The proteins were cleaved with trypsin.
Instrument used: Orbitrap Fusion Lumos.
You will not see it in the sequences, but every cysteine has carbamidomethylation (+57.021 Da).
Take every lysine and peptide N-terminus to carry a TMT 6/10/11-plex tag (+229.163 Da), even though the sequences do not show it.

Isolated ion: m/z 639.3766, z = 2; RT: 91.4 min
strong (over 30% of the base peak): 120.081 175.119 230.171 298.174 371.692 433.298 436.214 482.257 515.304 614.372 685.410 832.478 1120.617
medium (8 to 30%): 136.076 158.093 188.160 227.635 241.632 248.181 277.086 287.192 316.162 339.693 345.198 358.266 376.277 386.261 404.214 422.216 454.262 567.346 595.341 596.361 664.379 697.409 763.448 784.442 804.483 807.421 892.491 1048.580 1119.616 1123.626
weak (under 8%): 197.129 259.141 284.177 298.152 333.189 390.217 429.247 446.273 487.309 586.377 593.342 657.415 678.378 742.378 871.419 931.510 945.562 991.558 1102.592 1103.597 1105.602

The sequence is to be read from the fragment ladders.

Charge 2+ and m/z 639.3766 put the neutral mass of the precursor at 1276.739 Da.

y ions, from the C-terminus, starting at water plus a proton (19.018):
y1 175.119: +156.101 = R
y3 333.189: +158.070 = maybe A + S, or G + T; order not shown
y4 446.273: +113.084 = L/I
y5 593.342: +147.069 = F
y6 664.379: +71.037 = A
y7 763.448: +99.069 = V
y8 892.491: +129.043 = E
y9 991.558: +99.067 = V
From the last y ion to the whole peptide (MH+): 286.19 = G with the terminal +229.16

b series, read from the N-terminus, beginning at a proton (1.007):
b1 287.192: +286.185 = G with the terminal +229.16
b2 386.261: +99.069 = V
b3 515.304: +129.043 = E
b4 614.372: +99.068 = V
b5 685.410: +71.038 = A
b6 832.478: +147.068 = F
b7 945.562: +113.084 = L/I
From the last b ion to the whole peptide (MH+ - H2O): 314.17 = an unassigned stretch

Sequence with mass gaps: GVEVAFL[158.070 Da]R. L = Leu or Ile.

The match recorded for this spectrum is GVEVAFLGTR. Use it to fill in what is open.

The gap of 158.070 is GT, calculated 158.069.
Peptide mass: 1276.734 Da (calculated).

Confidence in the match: very high
Peak identities: 175.12 [y1+]; 333.19 [y3+]; 446.27 [y4+]; 593.34 [y5+]; 664.38 [y6+]; 763.45 [y7+]; 892.49 [y8+]; 991.56 [y9+]; 287.19 [b1+]; 386.26 [b2+]; 515.30 [b3+]; 614.37 [b4+]; 685.41 [b5+]; 832.48 [b6+]; 945.56 [b7+]; 158.09 [y1-NH3+]; 259.14 [y2-NH3+]; 316.16 [y3-NH3+]; 429.25 [y4-NH3+]; 596.36 [b4-H2O+]; 358.27 [a2+]; 487.31 [a3+]; 586.38 [a4+]; 657.42 [a5+]; 804.48 [a6+]; 120.08 [immonium F]; 230.17 [whole tag]